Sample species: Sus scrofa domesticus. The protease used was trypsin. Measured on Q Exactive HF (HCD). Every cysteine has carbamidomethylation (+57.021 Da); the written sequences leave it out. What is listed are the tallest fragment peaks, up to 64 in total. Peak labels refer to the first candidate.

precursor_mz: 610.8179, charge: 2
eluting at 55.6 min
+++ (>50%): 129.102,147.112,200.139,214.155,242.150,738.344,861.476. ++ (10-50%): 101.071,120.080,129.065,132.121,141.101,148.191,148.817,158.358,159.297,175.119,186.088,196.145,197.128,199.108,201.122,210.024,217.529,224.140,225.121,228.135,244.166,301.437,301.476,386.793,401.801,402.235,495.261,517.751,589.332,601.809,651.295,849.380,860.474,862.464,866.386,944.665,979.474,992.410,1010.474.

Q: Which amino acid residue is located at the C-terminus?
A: Lysine, written K.

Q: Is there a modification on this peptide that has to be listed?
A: None.

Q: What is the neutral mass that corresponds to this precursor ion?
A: The calculation (m/z − 1.00728) × 2 returns 1219.621 Da.

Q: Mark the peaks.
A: 147.112: y1 | 495.261: y4 | 738.344: y6 | 866.386: y7 | 979.474: y8 | 242.150: b2 | 129.102: y1-H2O | 849.380: y7-NH3 | 224.140: b2-H2O | 225.121: b2-NH3 | 101.071: a1 | 214.155: a2 | 601.809: p-H2O(2+)

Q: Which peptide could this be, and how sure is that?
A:
* QILQENYGQK (confidence 0.99)

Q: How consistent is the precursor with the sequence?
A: Error +1.3 ppm vs. calculated m/z 610.8171.

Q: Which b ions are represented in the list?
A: b2.